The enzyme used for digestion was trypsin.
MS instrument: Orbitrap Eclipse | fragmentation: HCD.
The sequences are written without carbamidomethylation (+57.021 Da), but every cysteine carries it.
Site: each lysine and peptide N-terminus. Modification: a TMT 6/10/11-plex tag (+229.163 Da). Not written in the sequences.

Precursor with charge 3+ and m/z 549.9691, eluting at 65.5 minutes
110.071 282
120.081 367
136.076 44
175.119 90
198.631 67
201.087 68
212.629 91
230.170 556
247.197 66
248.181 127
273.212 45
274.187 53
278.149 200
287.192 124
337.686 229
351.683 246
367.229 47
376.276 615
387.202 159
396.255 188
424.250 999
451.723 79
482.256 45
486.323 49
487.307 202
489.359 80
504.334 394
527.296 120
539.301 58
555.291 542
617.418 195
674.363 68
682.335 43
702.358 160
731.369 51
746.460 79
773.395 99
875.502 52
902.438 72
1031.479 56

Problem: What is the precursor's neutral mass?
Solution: Using (m/z − 1.00728) × 3, the mass is 1646.885 Da.

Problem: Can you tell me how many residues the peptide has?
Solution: Its length is 10 residues.

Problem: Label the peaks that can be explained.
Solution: 376.276: y1; 504.334: y2; 617.418: y3; 746.460: y4; 875.502: y5; 287.192: b1; 424.250: b2; 212.629: b2(2+); 555.291: b3; 278.149: b3(2+); 702.358: b4; 351.683: b4(2+); 773.395: b5; 387.202: b5(2+); 902.438: b6; 451.723: b6(2+); 1031.479: b7; 486.323: y2-H2O; 487.307: y2-NH3; 396.255: a2; 527.296: a3; 674.363: a4; 201.087: int(AE); 110.071: Imm-H; 120.081: Imm-F; 230.170: intact tag

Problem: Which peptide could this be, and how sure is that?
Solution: GHMFAEELQK (confident, 99%)

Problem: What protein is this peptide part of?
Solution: Corrinoid adenosyltransferase MMAB (Mmab, Q9D273), residues 101 to 110.

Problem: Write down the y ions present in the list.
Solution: y1, y2, y3, y4 and y5.